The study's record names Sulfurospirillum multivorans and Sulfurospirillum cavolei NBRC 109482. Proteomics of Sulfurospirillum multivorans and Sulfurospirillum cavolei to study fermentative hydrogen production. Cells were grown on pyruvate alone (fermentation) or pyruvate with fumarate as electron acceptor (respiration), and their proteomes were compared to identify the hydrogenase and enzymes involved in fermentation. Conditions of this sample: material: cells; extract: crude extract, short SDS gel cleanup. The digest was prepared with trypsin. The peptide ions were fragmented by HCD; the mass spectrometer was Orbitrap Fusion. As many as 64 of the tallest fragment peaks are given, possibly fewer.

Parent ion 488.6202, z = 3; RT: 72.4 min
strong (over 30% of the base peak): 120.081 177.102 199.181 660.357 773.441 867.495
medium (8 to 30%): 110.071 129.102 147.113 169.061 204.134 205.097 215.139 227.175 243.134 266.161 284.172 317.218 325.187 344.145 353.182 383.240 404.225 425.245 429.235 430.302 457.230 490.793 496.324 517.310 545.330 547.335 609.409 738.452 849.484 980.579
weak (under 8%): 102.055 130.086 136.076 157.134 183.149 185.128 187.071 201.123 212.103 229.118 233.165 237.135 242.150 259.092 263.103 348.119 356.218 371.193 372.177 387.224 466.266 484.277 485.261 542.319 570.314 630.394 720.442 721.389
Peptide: EGALLIEELLVHK (0.99)
PTMs: none
Chemical formula: C67H114N16O20
Monoisotopic mass: 1462.8395 Da
Error: -0.5 ppm
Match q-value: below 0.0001
From protein: NADH-ubiquinone oxidoreductase chain G (nuoG, A0AA86DX95)
Observed mass: 1462.839 Da
Residues whose order the peaks leave open: E1-G2, A3-L4
Labelled peaks: 147.113 -> y1, 284.172 -> y2, 383.240 -> y3, 496.324 -> y4, 609.409 -> y5, 738.452 -> y6, 867.495 -> y7, 980.579 -> y8, 490.793 -> y8^2+, 547.335 -> y9^2+, 187.071 -> b2, 371.193 -> b4, 484.277 -> b5, 129.102 -> y1-18, 130.086 -> y1-17, 266.161 -> y2-18, 720.442 -> y6-18, 849.484 -> y7-18, 425.245 -> y7-18^2+, 630.394 -> y11-18^2+, 169.061 -> b2-18, 353.182 -> b4-18, 466.266 -> b5-18, 102.055 -> a1, 242.150 -> internal GAL, 356.218 -> internal LIE, 372.177 -> internal IEE, 485.261 -> internal LIEE, 110.071 -> H immonium